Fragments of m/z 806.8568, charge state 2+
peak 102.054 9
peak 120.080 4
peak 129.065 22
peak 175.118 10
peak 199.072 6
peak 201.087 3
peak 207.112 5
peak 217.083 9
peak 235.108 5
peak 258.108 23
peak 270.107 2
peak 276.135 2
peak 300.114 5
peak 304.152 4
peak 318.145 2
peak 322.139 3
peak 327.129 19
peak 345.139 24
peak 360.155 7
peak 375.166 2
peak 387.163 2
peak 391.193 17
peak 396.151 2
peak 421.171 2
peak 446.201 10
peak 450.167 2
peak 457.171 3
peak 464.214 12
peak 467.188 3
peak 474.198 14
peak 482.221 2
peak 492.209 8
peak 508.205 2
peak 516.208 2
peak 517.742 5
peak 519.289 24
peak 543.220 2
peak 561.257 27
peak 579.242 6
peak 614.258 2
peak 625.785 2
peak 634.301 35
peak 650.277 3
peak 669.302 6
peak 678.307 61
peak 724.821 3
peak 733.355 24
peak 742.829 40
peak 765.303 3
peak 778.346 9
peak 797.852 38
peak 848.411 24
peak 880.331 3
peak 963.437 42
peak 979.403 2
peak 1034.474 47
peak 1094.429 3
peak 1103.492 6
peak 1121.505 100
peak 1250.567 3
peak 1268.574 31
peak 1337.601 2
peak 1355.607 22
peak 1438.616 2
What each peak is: 175.118: y_1+ +R; 391.193: y_3+ +SE; 519.289: y_4+ +K; 848.411: y_7+ +DVD; 963.437: y_8+ +D; 482.221: y_8++; 1034.474: y_9+ +A; 517.742: y_9++; 1121.505: y_10+ +S; 561.257: y_10++; 1268.574: y_11+ +F; 1355.607: y_12+ +S; 678.307: y_12++; 742.829: y_13++ +E; 778.346: y_14++ +A; 129.065: b_2+ +GA; 258.108: b_3+ +E; 345.139: b_4+ +S; 492.209: b_5+ +F; 579.242: b_6+ +S; 650.277: b_7+ +A; 765.303: b_8+ +D; 880.331: b_9+ +D; 979.403: b_10+ +V; 1094.429: b_11+ +D; 1103.492: y_10-H2O+; 1250.567: y_11-H2O+; 625.785: y_11-H2O++; 1337.601: y_12-H2O+; 669.302: y_12-H2O++; 327.129: b_4-H2O+; 474.198: b_5-H2O+; 464.214: a_5+; 797.852: precursor-H2O++; 199.072: internal ES-H2O; 201.087: internal AE; 207.112: internal SF-CO; 217.083: internal ES; 235.108: internal SF; 322.139: internal SFS; 421.171: internal FSAD; 102.054: immonium E; 120.080: immonium F
Sequence: GAESFSADDVDKSER
Conf.: 99%
Mods: none
Calculated mass: 1611.7013 Da
Matched intensity: 86%
Backbone bonds with an ion: 13 of 14
Source protein: GLOBIN domain-containing protein (HPBE_LOCUS14590, A0A183G0G6)
Residues: 67-81
Organism: Heligmosomoides polygyrus
Neutral mass: 1611.699 Da
Residues whose order the peaks leave open: S13-E14

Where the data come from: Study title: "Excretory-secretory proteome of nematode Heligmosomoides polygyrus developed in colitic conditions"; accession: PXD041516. Organism: Heligmosomoides polygyrus bakeri. Sample conditions: material: excretory-secretory products; time: L4 stage (6 days post infection). Enzyme used for proteolysis: trypsin. What were the spectra measured on? LTQ Orbitrap Elite.